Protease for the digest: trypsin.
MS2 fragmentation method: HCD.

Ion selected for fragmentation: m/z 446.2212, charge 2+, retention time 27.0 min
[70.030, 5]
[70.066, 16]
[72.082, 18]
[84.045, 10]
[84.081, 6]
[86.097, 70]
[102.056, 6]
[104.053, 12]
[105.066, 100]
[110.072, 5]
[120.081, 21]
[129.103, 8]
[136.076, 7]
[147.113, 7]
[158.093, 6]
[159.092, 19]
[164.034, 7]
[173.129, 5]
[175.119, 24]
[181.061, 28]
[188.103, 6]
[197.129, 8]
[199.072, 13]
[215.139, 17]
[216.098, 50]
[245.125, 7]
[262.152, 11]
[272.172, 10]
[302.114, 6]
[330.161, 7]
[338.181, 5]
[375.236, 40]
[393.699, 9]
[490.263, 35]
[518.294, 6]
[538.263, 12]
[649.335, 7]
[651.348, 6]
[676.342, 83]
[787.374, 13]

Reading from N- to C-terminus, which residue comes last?
Residue: arginine (R).

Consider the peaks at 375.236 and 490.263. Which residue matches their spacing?
A difference of 115.027 is observed; it matches aspartate (D), residue mass 115.027.

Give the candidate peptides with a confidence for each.
SQWDLSR
Confidence: 0.99

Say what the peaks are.
y5: 676.342
imm(L/I): 86.097
b2: 216.098
y3: 375.236
y4: 490.263
y1: 175.119
imm(W): 159.092
y6-NH3: 787.374
b2-NH3: 199.072
y2: 262.152
imm(Q-NH3): 84.045
y6-H2O 2+: 393.699
y2-NH3: 245.125
y5-NH3 2+: 330.161
a2: 188.103
int WD: 302.114
y1-NH3: 158.093